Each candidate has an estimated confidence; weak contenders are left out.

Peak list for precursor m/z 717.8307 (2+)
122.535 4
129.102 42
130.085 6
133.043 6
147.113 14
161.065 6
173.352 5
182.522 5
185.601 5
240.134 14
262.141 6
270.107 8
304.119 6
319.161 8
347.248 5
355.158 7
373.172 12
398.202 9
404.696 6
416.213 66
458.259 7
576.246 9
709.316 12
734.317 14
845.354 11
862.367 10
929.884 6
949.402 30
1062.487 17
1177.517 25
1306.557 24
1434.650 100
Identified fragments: precursor = 1434.650; y4 = 416.213; y1-H2O = 129.102; y9 = 949.402; y11 = 1177.517; y12 = 1306.557; y10 = 1062.487; y7 = 734.317; b2-H2O = 240.134; y1 = 147.113; b3 = 373.172; precursor-NH3^2 = 709.316; y8-NH3 = 845.354; y8 = 862.367; y5 = 576.246; y4-H2O = 398.202; int(PGD) = 270.107; y3 = 319.161; b3-H2O = 355.158; y2 = 262.141; y1-NH3 = 130.085; Imm-C(cam) = 133.043
What it could be:
* KEDLSQGTC[+57.0215]PGDK	0.99
Mods: carbamidomethylation on C9 | Calculated mass: 1433.6457 Da | Mass error: +0.8 ppm | Bond coverage: 11 of 12 | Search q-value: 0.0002 | Precursor neutral mass: 1433.647 Da

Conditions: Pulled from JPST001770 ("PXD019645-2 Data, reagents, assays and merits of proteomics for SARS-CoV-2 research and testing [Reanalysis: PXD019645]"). Protein cleavage by trypsin. Instrument used: Orbitrap Fusion Lumos.